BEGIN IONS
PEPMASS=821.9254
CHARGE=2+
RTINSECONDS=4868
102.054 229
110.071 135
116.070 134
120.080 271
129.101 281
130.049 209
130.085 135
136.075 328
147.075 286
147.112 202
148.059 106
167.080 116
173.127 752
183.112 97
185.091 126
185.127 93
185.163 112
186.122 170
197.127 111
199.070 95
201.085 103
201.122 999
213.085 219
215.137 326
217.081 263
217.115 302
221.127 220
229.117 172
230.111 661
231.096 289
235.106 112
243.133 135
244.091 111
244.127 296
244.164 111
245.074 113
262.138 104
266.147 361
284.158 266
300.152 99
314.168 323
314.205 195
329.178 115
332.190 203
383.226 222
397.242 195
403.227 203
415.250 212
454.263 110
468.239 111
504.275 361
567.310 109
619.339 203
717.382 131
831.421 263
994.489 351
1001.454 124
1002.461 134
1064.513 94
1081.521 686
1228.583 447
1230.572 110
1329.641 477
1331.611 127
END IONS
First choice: SLITFSYNNVTANAK
Reliability: 99%
Mods: none
Chemical formula: C73H115N19O24
Calculated monoisotopic mass: 1641.8362 Da
Mass error: +0.0 ppm
Backbone bonds with an ion: 11 of 14
From protein: HPr family phosphocarrier protein (GXM18_26135, A0ABX6JIY6)
Position in protein: 31-45
Neutral mass: 1641.836 Da
Order not fixed by the main ion series: S1-L2, N9-V10, N13-A14
Peak annotations:
  120.080 Imm-F
  129.101 y1-18
  130.085 y1-17
  136.075 Imm-Y
  147.112 y1
  173.127 a2
  183.112 b2-18
  197.127 internal-IT-18
  201.122 b2
  215.137 internal-IT
  235.106 internal-FS
  314.205 b3
  332.190 y3
  397.242 b4-18
  403.227 y4
  415.250 b4
  504.275 y5
  717.382 y7
  831.421 y8
  994.489 y9
  1081.521 y10
  1228.583 y11
  1329.641 y12

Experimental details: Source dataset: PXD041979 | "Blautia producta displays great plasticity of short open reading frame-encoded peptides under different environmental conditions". The material is from Blautia producta ATCC 27340 = DSM 2950. Cells were lysed by freeze-thaw in guanidine buffer. Large proteins were depleted by ACN precipitation with NaCl/TFA (acidic) or TEAB (basic). Samples were trypsin-digested for bottom-up C18 nanoLC-MS/MS (Q Exactive Plus, DDA HCD) or run intact by top-down C4 LC-FAIMS-MS/MS (Orbitrap Fusion Lumos). Sample details: strain: DSM 2950; genome: CP039126; material: cells; time: exponential phase; medium: YCFA; extract: low-molecular-weight fraction, basic depletion (ACN/TEAB). The sample was digested using trypsin. The technique used to fragment the peptides was HCD.